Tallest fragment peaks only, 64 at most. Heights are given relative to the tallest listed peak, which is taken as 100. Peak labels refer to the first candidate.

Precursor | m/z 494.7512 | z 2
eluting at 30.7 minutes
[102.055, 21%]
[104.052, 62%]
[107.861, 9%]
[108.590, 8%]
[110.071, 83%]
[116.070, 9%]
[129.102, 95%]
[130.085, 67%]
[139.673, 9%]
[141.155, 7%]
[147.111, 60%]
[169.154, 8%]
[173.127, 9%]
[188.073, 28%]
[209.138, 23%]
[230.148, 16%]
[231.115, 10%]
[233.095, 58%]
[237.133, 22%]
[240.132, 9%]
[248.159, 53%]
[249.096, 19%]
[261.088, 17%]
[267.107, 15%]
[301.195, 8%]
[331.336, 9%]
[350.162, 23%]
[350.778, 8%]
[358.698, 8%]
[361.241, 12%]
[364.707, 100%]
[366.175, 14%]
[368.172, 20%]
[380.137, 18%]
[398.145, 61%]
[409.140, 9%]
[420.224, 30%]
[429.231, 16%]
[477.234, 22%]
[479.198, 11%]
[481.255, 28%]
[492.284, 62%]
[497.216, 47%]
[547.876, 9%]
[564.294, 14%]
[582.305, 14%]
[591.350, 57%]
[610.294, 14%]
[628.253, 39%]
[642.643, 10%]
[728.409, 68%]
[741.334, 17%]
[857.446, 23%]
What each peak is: 147.111 [y1+ +K], 248.159 [y2+ +T], 361.241 [y3+ +L], 492.284 [y4+ +M], 591.350 [y5+ +V], 728.409 [y6+ +H], 364.707 [y6++], 857.446 [y7+ +E], 429.231 [y7++], 261.088 [b2+ +ME], 398.145 [b3+ +H], 497.216 [b4+ +V], 628.253 [b5+ +M], 741.334 [b6+ +L], 129.102 [y1-H2O+], 130.085 [y1-NH3+], 230.148 [y2-H2O+], 420.224 [y7-H2O++], 380.137 [b3-H2O+], 479.198 [b4-H2O+], 233.095 [a2+], 209.138 [int HV-CO], 231.115 [int VM], 237.133 [int HV], 249.096 [int EH-H2O], 267.107 [int EH], 366.175 [int EHV], 368.172 [int HVM], 481.255 [int HVML], 102.055 [E immonium], 104.052 [M immonium], 110.071 [H immonium]
Matches:
1) MEHVMLTK (confidence 99%)
Modified residues: none
Calculated mass: 987.4882 Da
Mass error: -0.3 ppm
Explained intensity: 84%
Protein: Hpt domain-containing protein (GXM18_00065, A0ABX6J1R8)
Location: 1-8
Measured neutral mass: 987.488 Da
Order not fixed by the main ion series: none

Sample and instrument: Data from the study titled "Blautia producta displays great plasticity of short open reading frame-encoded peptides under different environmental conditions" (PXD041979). Sample from Blautia producta ATCC 27340 = DSM 2950. These conditions combined YCFA or BHI medium, different pH values and supplements (yeast extract, short-chain fatty acids or LPS). Full proteomes and low-molecular-weight fractions (after acidic or basic depletion of large proteins) were analysed by bottom-up proteomics, and two conditions were also analysed by top-down proteomics. Experimental condition: strain: DSM 2950; genome: CP039126; material: cells; time: exponential phase; medium: YCFA; extract: low-molecular-weight fraction, basic depletion (ACN/TEAB). The digesting enzyme was trypsin. Ion dissociation was performed by HCD.